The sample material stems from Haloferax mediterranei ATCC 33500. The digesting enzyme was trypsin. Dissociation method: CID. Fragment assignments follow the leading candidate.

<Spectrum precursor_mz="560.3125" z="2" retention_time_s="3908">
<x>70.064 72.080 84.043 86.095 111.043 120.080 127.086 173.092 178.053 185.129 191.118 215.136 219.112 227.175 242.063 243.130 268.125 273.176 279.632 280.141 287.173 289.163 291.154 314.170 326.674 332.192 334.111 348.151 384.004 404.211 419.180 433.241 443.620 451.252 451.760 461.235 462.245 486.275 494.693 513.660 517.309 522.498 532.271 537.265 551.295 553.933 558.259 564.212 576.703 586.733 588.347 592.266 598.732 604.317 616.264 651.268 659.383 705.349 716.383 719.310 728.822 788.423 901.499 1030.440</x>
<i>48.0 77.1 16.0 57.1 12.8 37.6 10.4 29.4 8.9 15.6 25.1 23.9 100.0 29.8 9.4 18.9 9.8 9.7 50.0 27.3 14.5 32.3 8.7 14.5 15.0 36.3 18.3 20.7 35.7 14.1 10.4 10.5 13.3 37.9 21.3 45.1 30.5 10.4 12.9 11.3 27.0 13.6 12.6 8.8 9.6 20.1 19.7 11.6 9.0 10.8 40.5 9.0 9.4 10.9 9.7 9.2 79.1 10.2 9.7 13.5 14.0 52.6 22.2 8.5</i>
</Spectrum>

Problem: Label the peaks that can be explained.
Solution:
E-18 immonium: 84.04
L/I immonium: 86.10
F immonium: 120.08
a2: 191.12
b2: 219.11
int. ALE: 314.17
b3: 332.19
a4: 433.24
y8(2+): 451.25
b4: 461.24
y4: 517.31
b5: 532.27
prec-18(2+): 551.30
y5: 588.35
y6: 659.38
b7: 716.38
y7: 788.42
y8: 901.50

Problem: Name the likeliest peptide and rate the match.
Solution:
1) FALEAALQTR (secure)

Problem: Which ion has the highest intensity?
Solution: Peak m/z 219.112 -> b2: the first 2 residues (FA), charge 1+.